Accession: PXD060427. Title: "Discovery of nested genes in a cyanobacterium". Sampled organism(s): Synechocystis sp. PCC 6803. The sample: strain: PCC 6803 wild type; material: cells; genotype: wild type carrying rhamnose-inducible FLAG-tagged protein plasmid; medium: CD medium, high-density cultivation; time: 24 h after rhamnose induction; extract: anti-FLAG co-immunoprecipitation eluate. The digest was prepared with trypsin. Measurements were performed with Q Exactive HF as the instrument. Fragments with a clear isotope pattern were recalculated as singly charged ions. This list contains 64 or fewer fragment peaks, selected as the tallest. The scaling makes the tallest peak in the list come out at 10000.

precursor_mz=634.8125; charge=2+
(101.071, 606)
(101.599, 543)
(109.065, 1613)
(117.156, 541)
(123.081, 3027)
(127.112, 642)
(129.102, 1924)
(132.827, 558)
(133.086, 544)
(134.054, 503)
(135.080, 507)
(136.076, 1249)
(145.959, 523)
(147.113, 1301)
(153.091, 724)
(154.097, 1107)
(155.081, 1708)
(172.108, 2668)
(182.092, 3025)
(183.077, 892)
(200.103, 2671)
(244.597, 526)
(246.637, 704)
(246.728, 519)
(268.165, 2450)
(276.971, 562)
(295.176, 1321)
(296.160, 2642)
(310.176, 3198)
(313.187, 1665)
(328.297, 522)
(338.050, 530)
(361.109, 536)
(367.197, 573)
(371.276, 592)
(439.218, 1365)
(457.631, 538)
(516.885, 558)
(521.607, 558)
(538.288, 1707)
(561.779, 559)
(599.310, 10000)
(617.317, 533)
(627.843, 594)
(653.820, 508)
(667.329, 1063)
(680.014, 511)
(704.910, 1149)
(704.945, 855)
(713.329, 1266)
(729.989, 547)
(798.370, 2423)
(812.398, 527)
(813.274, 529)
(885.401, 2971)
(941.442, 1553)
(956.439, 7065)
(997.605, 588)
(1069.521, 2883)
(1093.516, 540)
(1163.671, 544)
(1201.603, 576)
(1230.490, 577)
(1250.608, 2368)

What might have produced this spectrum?
QAIASMEVEYK (99%)

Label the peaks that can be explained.
956.439 [y8]; 310.176 [y2]; 182.092 [b2-H2O]; 885.401 [y7]; 1069.521 [y9]; 200.103 [b2]; 172.108 [a2]; 296.160 [b3-NH3]; 798.370 [y6]; 129.102 [y1-H2O]; 538.288 [y4]; 313.187 [b3]; 941.442 [b9-H2O]; 439.218 [y3]; 295.176 [b3-H2O]; 147.113 [y1]; 713.329 [b7-H2O]; 136.076 [immonium Y]; 667.329 [y5]; 183.077 [b2-NH3]; 101.071 [a1]; 367.197 [b4-NH3]; 561.779 [y10-H2O++]; 812.398 [b8-H2O]

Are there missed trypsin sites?
Missed cleavages: none.